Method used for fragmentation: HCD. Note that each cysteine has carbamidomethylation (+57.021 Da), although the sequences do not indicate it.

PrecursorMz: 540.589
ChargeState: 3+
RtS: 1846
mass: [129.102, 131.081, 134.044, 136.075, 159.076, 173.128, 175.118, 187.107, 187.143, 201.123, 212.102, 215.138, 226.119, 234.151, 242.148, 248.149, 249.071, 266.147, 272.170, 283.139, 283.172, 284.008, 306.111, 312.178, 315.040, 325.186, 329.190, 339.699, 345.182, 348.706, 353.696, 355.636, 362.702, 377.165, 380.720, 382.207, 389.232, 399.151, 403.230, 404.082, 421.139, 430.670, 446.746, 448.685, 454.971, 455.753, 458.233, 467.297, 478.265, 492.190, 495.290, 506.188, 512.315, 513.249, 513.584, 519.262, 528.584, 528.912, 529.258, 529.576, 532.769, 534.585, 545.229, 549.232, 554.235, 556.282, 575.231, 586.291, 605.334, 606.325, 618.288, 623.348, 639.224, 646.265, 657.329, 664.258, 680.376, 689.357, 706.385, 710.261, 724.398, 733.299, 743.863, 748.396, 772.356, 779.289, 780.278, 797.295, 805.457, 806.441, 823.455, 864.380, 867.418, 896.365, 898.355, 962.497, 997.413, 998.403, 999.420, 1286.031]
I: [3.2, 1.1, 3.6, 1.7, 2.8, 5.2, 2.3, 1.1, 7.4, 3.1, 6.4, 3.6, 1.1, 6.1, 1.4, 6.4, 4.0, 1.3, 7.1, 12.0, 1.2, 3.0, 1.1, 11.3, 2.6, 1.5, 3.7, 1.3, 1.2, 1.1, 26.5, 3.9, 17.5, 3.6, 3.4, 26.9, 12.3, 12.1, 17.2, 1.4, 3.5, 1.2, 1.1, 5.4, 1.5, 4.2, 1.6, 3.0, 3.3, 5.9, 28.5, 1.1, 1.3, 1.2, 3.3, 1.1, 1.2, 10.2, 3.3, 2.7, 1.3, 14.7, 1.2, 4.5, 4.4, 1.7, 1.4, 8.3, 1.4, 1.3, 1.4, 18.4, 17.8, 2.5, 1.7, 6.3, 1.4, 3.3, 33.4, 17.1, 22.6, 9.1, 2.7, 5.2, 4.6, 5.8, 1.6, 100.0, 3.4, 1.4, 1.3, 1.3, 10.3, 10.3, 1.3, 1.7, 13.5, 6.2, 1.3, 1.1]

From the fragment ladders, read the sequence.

Since the precursor at m/z 540.589 has charge 3+, its neutral mass is 1618.745 Da.

y-ion series, C-terminus onward, starting at 19.018 (water plus a proton):
y1 134.044: +115.026 = D
y2 249.071: +115.027 = D
y3 377.165: +128.094 = K
y4 492.190: +115.025 = D
y5 639.224: +147.034 = M(+15.99)
y6 710.261: +71.037 = A
y7 797.295: +87.034 = S
y8 896.365: +99.070 = V
y9 997.413: +101.048 = T
From the last y ion to the whole peptide (MH+): 622.34 = a stretch that the mass alone does not identify

In the b series, reading runs from the N-terminus and begins at a proton (1.007):
b 283.139: +282.132 = a stretch that the mass alone does not identify
b 382.207: +99.068 = V
b 495.290: +113.083 = L/I
b 623.348: +128.058 = Q
b 724.398: +101.050 = T
b 823.455: +99.057 = V

Together the steps give [gap 282.132]VLQTVSAM[Oxidation]DKDD, with each open stretch written as its mass. L is written for L/I.

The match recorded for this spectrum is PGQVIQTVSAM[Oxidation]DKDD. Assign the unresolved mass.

- PGQ: calculated 282.133, observed 282.132
The whole peptide comes to 1618.751 Da, against 1618.745 measured.

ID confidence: 0.99
Fragment annotation:
- y1, 134.044
- y2, 249.071
- y3, 377.165
- y4, 492.190
- y5, 639.224
- y6, 710.261
- y6++, 355.636
- y7, 797.295
- y7++, 399.151
- y8, 896.365
- y8++, 448.685
- y9, 997.413
- b3, 283.139
- b4, 382.207
- b5, 495.290
- b6, 623.348
- b7, 724.398
- b8, 823.455
- b14++, 743.863
- y5-CH4SO, 575.231
- y6-CH4SO, 646.265
- y7-CH4SO, 733.299
- y7-H2O, 779.289
- y7-NH3, 780.278
- y10-H2O++, 554.235
- b5-NH3, 478.265
- b6-H2O, 605.334
- b6-NH3, 606.325
- b7-H2O, 706.385
- b8-H2O, 805.457
- b8-NH3, 806.441
- a5, 467.297
- parent-H2O+++, 534.585
- SA-CO internal, 131.081
- SA internal, 159.076
- TV-CO internal, 173.128
- VS internal, 187.107
- TV internal, 201.123
- IQ internal, 242.148
- SAM[Oxidation] internal, 306.111
- SAM[Oxidation]D internal, 421.139
- M[Oxidation]DKD internal, 506.188